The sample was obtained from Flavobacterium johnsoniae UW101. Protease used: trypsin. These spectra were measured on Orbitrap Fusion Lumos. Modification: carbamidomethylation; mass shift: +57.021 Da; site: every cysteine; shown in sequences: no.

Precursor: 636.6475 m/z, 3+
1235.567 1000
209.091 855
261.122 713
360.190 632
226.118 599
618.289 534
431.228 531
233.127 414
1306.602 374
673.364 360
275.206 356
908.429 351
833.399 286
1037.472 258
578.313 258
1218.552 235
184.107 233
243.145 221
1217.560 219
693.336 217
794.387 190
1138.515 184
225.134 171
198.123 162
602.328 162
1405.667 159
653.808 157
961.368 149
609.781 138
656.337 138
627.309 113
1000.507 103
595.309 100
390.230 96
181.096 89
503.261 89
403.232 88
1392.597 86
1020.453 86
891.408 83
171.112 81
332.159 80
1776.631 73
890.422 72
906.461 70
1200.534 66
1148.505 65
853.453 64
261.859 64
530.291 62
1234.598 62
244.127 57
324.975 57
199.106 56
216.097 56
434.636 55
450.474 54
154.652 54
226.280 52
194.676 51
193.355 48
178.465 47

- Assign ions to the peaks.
  y2 at 275.206; y3 at 390.230; y5 at 578.313; y6 at 693.336; y7 at 794.387; y8 at 908.429; y9 at 1037.472; y10 at 1138.515; y11 at 1235.567; y11^2 at 618.289; y12 at 1306.602; y12^2 at 653.808; y13 at 1405.667; y15^2 at 833.399; b2 at 243.145; b4 at 503.261; b5 at 602.328; b6 at 673.364; b9 at 1000.507; y8-H2O at 890.422; y8-NH3 at 891.408; y9-NH3 at 1020.453; y11-H2O at 1217.560; y11-NH3 at 1218.552; y11-NH3^2 at 609.781; b2-H2O at 225.134; b2-NH3 at 226.118; b6-NH3 at 656.337; b8-H2O at 853.453; int VA at 171.112; int PT-H2O at 181.096; int PT at 199.106; int NT at 216.097; int PY-CO at 233.127; int DK at 244.127; int PY at 261.122; int PYV at 360.190; int PYVA at 431.228

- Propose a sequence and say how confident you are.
    NKPYVAPTENTN(+0.98)STDKK [98%]

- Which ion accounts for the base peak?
  m/z 1235.567 represents y11, namely the last 11 residues (PTENTNSTDKK), charge 1+.

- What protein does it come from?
  Mammalian cell entry related domain protein (Fjoh_4584, A5FB31), residues 305 to 321.